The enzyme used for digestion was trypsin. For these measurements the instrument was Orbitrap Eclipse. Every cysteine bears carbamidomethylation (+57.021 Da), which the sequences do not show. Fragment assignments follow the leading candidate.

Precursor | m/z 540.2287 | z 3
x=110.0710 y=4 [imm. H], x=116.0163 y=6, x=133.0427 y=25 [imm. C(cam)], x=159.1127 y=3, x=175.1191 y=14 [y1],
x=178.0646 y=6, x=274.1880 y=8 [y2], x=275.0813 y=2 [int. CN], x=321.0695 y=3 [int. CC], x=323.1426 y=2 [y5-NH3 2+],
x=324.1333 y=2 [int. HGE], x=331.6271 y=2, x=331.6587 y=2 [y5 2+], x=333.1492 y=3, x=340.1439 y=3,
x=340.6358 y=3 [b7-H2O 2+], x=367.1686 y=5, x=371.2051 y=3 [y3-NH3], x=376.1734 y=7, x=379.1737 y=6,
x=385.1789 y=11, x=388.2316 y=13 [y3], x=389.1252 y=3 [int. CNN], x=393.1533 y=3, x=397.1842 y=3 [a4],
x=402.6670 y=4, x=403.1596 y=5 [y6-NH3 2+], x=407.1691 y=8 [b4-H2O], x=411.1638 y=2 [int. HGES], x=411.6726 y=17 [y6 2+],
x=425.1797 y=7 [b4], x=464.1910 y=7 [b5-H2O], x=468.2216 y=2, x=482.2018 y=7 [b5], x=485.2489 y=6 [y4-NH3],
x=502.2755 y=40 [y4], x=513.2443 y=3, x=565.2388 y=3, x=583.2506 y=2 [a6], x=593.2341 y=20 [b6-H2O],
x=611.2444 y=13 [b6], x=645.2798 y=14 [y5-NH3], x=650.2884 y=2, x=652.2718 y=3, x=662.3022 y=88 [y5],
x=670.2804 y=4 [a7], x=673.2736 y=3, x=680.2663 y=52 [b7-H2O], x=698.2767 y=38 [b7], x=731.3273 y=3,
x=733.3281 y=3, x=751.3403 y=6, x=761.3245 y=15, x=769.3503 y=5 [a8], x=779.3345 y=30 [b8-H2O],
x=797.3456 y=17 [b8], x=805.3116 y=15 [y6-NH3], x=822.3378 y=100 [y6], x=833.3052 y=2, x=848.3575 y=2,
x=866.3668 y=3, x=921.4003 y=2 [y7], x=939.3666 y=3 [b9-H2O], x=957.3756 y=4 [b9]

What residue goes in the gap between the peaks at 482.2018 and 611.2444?
A gap of 129.0426 fits glutamate (E), residue mass 129.0426.

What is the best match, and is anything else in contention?
ESAHGESVCCNNVR
Estimated confidence: near certain